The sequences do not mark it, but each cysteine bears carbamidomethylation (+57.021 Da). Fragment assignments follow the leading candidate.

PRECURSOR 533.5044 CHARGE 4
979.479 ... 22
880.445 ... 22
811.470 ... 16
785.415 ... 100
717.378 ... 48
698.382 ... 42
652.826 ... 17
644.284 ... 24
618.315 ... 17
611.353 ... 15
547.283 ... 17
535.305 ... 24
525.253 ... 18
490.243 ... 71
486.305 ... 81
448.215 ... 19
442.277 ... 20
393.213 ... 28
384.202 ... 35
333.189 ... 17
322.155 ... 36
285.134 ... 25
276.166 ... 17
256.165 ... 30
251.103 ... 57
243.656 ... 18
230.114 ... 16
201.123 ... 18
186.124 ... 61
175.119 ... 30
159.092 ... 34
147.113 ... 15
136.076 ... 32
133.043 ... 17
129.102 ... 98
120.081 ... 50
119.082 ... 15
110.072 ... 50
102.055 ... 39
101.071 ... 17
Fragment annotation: 175.12 = y1; 276.17 = y2; 486.31 = y4; 243.66 = y4²⁺; 785.42 = y7; 393.21 = y7²⁺; 535.31 = y10²⁺; 384.20 = b3; 644.28 = b5; 186.12 = y3-H2O²⁺; 102.06 = immonium E; 110.07 = immonium H; 120.08 = immonium F; 133.04 = immonium C(cam)
Leading candidate: VFHMECEEVGKPSDPLTR (prob. 90%)
Modifications: only the fixed ones; Calculated mass: 2129.9874 Da; Precursor mass error: +0.5 ppm; Matched intensity: 43%; Backbone bonds with an ion: 7 of 17; From protein: cGMP-specific 3',5'-cyclic phosphodiesterase (Pde5a, Q8CG03); Position in protein: 373-390; Measured neutral mass: 2129.988 Da; Order not shown by the fragments: V1-H3, M4-E5, C6-E8, V9-K11, P12-D14, P15-L16

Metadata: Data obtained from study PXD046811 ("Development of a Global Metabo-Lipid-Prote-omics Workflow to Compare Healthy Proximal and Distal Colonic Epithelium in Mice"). The sample comes from Mus musculus. Sample conditions: genotype: wild type; health: healthy. Proteins were subjected to digestion with trypsin. The instrument was Q Exactive HF-X, and the fragmentation method was HCD.